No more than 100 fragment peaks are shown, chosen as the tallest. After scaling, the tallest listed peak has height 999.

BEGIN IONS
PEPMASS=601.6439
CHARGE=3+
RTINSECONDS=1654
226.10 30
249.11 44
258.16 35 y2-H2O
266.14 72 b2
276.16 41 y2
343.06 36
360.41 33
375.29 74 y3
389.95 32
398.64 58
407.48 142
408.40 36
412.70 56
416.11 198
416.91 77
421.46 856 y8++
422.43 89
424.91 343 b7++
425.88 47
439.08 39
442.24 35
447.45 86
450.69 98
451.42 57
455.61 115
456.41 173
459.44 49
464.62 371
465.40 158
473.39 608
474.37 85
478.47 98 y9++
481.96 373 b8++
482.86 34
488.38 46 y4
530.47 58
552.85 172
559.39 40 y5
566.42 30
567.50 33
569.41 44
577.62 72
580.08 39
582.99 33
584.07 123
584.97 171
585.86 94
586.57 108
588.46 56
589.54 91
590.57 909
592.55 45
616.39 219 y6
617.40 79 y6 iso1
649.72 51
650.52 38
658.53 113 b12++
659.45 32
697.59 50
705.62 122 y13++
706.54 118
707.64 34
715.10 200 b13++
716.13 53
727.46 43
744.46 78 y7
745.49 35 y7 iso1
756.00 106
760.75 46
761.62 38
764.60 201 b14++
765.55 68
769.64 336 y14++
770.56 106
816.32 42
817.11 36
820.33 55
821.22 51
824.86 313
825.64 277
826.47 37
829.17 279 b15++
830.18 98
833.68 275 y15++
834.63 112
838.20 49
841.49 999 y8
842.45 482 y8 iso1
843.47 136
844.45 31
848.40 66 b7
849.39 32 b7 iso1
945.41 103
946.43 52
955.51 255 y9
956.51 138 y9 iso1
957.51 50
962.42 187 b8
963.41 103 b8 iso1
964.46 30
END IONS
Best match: HQKPNNENPQGAIVEK, 99%
Modifications: none
Molecular formula: C76H123N25O26
Precursor error: +1.5 ppm
Cleavages seen: 12 of 15
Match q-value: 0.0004
Protein: Large ribosomal subunit protein uL24 (rplX, Q8E7T0)
Taxon: Streptococcus agalactiae
Neutral mass: 1801.910 Da

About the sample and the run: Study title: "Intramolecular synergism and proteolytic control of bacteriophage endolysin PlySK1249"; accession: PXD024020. Species in the dataset: Streptococcus agalactiae FSL S3-026 and Streptococcus dysgalactiae subsp. equisimilis SK1249. Digestion was done with trypsin. Low-resolution MS/MS; allow 0.5 m/z on fragment masses.